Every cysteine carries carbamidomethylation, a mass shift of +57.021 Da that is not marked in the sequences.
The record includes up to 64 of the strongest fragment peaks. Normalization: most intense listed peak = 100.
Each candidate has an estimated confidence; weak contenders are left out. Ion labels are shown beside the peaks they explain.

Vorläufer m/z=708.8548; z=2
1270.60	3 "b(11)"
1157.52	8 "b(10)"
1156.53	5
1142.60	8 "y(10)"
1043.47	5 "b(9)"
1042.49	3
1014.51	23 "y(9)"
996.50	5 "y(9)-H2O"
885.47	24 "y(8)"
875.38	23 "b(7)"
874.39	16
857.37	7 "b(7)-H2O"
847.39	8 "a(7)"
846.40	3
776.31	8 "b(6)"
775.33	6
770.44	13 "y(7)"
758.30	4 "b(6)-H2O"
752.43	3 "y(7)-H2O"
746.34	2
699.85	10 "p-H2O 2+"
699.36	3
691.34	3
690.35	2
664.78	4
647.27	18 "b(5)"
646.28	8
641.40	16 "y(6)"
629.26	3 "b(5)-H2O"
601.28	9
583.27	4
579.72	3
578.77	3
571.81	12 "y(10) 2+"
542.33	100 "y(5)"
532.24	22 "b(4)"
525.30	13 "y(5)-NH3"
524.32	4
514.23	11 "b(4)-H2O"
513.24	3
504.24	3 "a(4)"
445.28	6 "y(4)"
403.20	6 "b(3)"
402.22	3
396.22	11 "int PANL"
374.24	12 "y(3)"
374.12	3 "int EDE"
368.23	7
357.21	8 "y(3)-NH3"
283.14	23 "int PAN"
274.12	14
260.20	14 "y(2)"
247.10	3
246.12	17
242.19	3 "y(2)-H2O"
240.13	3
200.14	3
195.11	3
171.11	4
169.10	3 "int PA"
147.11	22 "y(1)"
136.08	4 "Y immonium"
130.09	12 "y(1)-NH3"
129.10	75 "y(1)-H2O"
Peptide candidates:
#1 (-17.03)-QYKEDEVPANLK (firm)
Molecular formula: C63H97N15O22
Cleavages seen: 10 of 11
Protein match: Outer membrane protein (PBR_0330, D8DXY1)
Residues: 131-142
Neutral mass: 1415.695 Da

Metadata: The origin of the sample is Segatella baroniae B14. Prevotella bryantii B14 was grown anaerobically with or without monensin (ethanol vehicle control) and sampled over 72 h for label-free proteomics. The design compares monensin-treated and control cultures across time points, with triplicate cultures. Protein extraction, SDS-PAGE, in-gel tryptic digest, STAGE tips; nano-LC (C18, 110 min gradient) on Q Exactive HF-X, label-free quantification with MaxQuant. Conditions of this sample: strain: B14; material: cells; medium: M2-B. Enzymatic digestion was performed using trypsin. Spectra were acquired by HCD fragmentation.